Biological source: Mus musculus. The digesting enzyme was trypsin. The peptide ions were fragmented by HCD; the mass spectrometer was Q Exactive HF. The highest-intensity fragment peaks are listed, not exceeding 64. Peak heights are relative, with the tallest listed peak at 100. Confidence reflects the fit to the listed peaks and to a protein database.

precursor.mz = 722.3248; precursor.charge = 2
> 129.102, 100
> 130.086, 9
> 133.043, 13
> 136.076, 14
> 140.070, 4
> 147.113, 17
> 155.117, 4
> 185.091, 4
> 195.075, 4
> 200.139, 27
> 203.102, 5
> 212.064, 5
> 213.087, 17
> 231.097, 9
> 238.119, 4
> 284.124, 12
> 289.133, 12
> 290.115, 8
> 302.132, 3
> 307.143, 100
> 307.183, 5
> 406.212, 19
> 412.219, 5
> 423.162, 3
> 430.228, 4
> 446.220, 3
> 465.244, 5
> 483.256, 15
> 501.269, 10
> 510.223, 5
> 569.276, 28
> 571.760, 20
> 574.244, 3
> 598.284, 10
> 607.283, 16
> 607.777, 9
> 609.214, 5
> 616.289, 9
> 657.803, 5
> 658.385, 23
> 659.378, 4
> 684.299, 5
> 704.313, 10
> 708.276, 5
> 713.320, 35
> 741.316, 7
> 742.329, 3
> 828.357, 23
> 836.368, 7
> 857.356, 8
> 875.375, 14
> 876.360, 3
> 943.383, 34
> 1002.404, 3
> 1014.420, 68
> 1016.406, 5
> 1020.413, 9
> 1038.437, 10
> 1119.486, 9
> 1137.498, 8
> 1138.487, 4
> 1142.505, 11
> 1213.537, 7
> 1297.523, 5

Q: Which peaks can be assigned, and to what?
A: y1 (147.113); y2 (307.143); y3 (406.212); y4 (569.276); y5 (684.299); y6 (741.316); y7 (828.357); y8 (943.383); y9 (1014.420); y10 (1142.505); y10^2+ (571.760); y11 (1213.537); y11^2+ (607.283); y12^2+ (657.803); b2 (231.097); b3 (302.132); b4 (430.228); b5 (501.269); b6 (616.289); b9 (875.375); b10 (1038.437); b11 (1137.498); b12 (1297.523); y1-18 (129.102); y1-17 (130.086); y2-18 (289.133); y2-17 (290.115); b2-18 (213.087); b3-18 (284.124); b4-18 (412.219); b5-18 (483.256); b6-18 (598.284); b8-18 (742.329); b9-18 (857.356); b10-18 (1020.413); b11-18 (1119.486); a2 (203.102); p-18^2+ (713.320); internal AK (200.139); imm(C(cam)) (133.043); imm(Y) (136.076)

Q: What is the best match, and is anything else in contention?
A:
  ETAKADSGDYVC(cam)K (prob. 99%)

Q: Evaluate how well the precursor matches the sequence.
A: Against the calculated m/z of 722.3247, the error is +0.2 ppm.

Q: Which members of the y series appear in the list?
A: y1, y2, y3, y4, y5, y6, y7, y8, y9, y10, y11 and y12.